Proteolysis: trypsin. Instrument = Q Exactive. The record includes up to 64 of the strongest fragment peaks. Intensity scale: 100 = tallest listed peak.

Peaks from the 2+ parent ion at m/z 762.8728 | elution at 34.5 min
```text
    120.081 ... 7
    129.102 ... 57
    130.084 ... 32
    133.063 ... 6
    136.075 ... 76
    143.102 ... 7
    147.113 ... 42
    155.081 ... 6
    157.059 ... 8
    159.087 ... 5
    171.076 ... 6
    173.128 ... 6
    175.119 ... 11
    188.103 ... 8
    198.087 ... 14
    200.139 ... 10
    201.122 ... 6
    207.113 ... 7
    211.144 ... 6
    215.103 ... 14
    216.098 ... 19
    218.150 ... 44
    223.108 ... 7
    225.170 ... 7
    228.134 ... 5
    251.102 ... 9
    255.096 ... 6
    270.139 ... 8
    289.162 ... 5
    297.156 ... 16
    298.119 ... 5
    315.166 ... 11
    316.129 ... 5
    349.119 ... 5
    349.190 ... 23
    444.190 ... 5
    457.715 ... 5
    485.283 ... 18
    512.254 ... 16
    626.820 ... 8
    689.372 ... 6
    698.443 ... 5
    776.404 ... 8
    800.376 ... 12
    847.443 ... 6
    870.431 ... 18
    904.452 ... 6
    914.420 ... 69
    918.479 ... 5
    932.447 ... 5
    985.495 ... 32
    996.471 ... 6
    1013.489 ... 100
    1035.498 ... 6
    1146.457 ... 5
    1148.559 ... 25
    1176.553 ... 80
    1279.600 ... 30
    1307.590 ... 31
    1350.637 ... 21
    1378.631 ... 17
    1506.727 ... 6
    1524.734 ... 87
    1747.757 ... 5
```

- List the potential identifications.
  - (ac)-TELREENVYMAK, 99%

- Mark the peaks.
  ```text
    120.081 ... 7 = none
    129.102 ... 57 = y1-H2O
    130.084 ... 32 = y1-NH3
    133.063 ... 6 = none
    136.075 ... 76 = imm(Y)
    143.102 ... 7 = none
    147.113 ... 42 = y1
    155.081 ... 6 = none
    157.059 ... 8 = none
    159.087 ... 5 = none
    171.076 ... 6 = none
    173.128 ... 6 = none
    175.119 ... 11 = none
    188.103 ... 8 = none
    198.087 ... 14 = none
    200.139 ... 10 = y2-H2O
    201.122 ... 6 = y2-NH3
    207.113 ... 7 = none
    211.144 ... 6 = none
    215.103 ... 14 = none
    216.098 ... 19 = none
    218.150 ... 44 = y2
    223.108 ... 7 = none
    225.170 ... 7 = none
    228.134 ... 5 = none
    251.102 ... 9 = none
    255.096 ... 6 = b2-H2O
    270.139 ... 8 = none
    289.162 ... 5 = none
    297.156 ... 16 = none
    298.119 ... 5 = none
    315.166 ... 11 = none
    316.129 ... 5 = none
    349.119 ... 5 = none
    349.190 ... 23 = y3
    444.190 ... 5 = none
    457.715 ... 5 = b7++
    485.283 ... 18 = none
    512.254 ... 16 = y4
    626.820 ... 8 = y10++
    689.372 ... 6 = none
    698.443 ... 5 = none
    776.404 ... 8 = none
    800.376 ... 12 = b6
    847.443 ... 6 = none
    870.431 ... 18 = none
    904.452 ... 6 = none
    914.420 ... 69 = b7
    918.479 ... 5 = none
    932.447 ... 5 = none
    985.495 ... 32 = a8
    996.471 ... 6 = b8-NH3
    1013.489 ... 100 = b8
    1035.498 ... 6 = none
    1146.457 ... 5 = none
    1148.559 ... 25 = a9
    1176.553 ... 80 = b9
    1279.600 ... 30 = a10
    1307.590 ... 31 = b10
    1350.637 ... 21 = a11
    1378.631 ... 17 = b11
    1506.727 ... 6 = none
    1524.734 ... 87 = precursor
    1747.757 ... 5 = none
```

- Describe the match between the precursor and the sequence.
  The mass error is +1.3 ppm, as the calculated m/z is 762.8718.